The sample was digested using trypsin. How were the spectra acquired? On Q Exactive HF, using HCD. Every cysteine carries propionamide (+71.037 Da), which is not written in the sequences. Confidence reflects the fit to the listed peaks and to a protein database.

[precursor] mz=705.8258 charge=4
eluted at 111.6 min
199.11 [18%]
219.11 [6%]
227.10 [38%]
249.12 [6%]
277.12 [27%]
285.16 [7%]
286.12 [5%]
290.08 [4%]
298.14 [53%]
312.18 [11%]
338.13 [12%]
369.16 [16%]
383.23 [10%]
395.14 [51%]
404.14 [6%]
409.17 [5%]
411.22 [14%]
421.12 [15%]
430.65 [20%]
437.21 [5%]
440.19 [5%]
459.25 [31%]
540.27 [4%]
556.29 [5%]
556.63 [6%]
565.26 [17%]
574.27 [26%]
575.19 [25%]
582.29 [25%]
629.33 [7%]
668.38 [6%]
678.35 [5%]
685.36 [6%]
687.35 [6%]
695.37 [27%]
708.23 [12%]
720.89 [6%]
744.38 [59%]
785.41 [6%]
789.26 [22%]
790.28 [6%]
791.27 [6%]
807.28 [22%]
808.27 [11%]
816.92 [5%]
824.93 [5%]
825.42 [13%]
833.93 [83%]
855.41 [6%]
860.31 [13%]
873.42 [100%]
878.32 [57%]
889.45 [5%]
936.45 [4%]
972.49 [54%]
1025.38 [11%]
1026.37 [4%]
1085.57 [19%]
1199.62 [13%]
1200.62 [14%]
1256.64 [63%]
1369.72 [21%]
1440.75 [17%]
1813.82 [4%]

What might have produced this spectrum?
* MCDPGMTAFEPEALGNLVEGLDFHR 0.99

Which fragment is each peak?
EP-CO internal	199.11
AF internal	219.11
EP internal	227.10
FE-CO internal	249.12
FE internal	277.12
LGN internal	285.16
PGM internal	286.12
CD internal	290.08
PEA internal	298.14
y2	312.18
PEAL internal	411.22
b3	421.12
y7++	437.21
y3	459.25
y15+++	556.29
y15+++ M+1	556.63
y4	574.27
b5	575.19
PEALGN internal	582.29
y12++	685.36
y5	687.35
y13++	720.89
y6	744.38
y14++	785.41
b7-H2O	789.26
b7	807.28
y15-H2O++	824.93
y15-NH3++	825.42
y15++	833.93
y7-H2O	855.41
b8-H2O	860.31
y7	873.42
b8	878.32
y16-H2O++	889.45
y8	972.49
b9	1025.38
y9	1085.57
y10	1199.62
y10 M+1	1200.62
y11	1256.64
y12	1369.72
y13	1440.75

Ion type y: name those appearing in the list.
y2, y3, y4, y5, y6, y7, y8, y9, y10, y11, y12, y13, y14 and y15.

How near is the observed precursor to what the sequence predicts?
The mass error is +0.8 ppm, as the calculated m/z is 705.8252.